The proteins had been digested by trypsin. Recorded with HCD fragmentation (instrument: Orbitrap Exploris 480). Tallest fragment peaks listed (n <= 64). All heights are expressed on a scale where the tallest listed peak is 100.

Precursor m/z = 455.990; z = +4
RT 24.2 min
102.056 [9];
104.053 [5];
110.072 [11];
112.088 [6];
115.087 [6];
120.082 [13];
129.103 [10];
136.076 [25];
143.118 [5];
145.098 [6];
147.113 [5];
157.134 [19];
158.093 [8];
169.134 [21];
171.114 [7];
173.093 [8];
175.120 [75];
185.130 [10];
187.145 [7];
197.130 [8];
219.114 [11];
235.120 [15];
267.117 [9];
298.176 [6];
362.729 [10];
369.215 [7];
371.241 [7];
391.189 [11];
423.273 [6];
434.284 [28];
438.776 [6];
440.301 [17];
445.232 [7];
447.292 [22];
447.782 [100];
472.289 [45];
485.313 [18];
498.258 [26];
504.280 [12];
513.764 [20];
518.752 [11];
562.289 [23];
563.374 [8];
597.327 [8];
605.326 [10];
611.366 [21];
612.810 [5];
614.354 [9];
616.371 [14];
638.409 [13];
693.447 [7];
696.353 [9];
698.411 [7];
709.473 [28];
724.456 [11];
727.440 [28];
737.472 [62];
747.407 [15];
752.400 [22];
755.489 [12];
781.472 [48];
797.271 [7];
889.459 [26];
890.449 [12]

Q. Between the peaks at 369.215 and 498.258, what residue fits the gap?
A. They sit 129.043 apart, and that matches glutamate (E) (residue mass 129.043).

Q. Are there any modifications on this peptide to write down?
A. No modifications to list.

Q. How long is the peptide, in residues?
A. The peptide has 16 residues.

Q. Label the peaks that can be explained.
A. 102.056 (imm(E)) | 110.072 (imm(H)) | 112.088 (imm(R-NH3)) | 120.082 (imm(F)) | 158.093 (y1-NH3) | 169.134 (a2) | 175.120 (y1) | 197.130 (b2) | 298.176 (b3) | 369.215 (b4) | 391.189 (y3) | 445.232 (y7++) | 498.258 (b5) | 504.280 (y4) | 513.764 (y8++) | 562.289 (y9++) | 597.327 (b6) | 605.326 (y5) | 612.810 (y10++) | 752.400 (y6) | 889.459 (y7)

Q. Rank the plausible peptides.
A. PVTAEVTPHHFTLTDR (prob. 0.99)

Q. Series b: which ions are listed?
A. b2, b3, b4, b5 and b6.

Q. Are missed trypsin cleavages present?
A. No missed sites.